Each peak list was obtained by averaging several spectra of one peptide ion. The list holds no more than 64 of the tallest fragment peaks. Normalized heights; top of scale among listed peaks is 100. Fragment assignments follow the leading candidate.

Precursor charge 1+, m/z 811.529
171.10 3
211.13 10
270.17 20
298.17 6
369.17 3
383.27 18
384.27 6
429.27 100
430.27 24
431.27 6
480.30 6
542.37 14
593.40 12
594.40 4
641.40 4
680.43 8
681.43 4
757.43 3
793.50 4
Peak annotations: y4+ (429.27), y5+ (542.37), y6+ (641.40), b3+ (270.17), b4+ (383.27), b5+ (480.30), b6+ (593.40), b7+ (680.43), precursor-H2O+ (793.50), b4+ iso1 (384.27), y4+ iso1 (430.27), b6+ iso1 (594.40), b7+ iso1 (681.43)
Suggested sequence: AVVLPISL (99%)
Calculated mass: 810.5215 Da
Matched intensity: 88%
Organism: Rattus norvegicus

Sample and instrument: The origin of the sample is Rattus norvegicus. Fragment ions were generated by CID. Fragments were measured at unit resolution, so match them within 0.5 m/z.